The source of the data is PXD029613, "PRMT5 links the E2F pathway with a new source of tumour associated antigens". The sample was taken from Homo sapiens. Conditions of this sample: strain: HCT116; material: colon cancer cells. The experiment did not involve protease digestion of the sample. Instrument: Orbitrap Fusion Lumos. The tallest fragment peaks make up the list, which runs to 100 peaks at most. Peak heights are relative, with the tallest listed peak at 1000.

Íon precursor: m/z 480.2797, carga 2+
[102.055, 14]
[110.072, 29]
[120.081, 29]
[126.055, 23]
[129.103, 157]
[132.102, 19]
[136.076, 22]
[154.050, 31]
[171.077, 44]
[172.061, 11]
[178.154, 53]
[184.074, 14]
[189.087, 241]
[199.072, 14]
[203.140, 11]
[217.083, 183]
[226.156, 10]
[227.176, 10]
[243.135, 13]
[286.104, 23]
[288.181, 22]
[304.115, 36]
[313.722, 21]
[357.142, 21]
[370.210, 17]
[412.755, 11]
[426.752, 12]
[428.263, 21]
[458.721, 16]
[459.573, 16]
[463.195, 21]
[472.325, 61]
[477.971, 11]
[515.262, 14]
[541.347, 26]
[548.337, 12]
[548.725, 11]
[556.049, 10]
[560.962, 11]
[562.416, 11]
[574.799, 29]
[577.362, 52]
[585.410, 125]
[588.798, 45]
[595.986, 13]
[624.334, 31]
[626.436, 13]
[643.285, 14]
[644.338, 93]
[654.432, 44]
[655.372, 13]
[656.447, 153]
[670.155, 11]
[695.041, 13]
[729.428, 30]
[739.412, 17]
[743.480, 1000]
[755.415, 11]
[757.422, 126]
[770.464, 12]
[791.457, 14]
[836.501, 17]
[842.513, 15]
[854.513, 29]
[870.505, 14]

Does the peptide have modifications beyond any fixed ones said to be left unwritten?
Modifications to report: none.

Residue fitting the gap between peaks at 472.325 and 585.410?
Observed 113.085, residue mass 113.084, matched to leucine or isoleucine (L/I).

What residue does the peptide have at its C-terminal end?
Alanine (A)

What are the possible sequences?
SESAIRLLA
Conf.: 0.99
Competing matches: none found

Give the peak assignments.
743.480 is y7+, 189.087 is a2+, 217.083 is b2+, 656.447 is y6+, 757.422 is b7+, 585.410 is y5+, 644.338 is b6+, 472.325 is y4+, 304.115 is b3+, 729.428 is a7+, 854.513 is y8-H2O+, 286.104 is b3-H2O+, 357.142 is b4-H2O+, 428.263 is SAIR internal, 370.210 is b7-H2O++, 739.412 is b7-H2O+, 842.513 is a8+, 102.055 is immonium E, 870.505 is b8+, 199.072 is b2-H2O+, 426.752 is b8-H2O++, 203.140 is y2+, 227.176 is LL internal

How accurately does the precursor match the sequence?
Expected m/z 480.2796; deviation +0.1 ppm.

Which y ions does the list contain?
y2, y4, y5, y6 and y7.

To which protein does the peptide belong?
Probable ATP-dependent RNA helicase DHX34 (DHX34, Q14147), residues 933 to 941.

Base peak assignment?
m/z 743.480 is identified as y7+, representing the last 7 residues (SAIRLLA), charge 1+.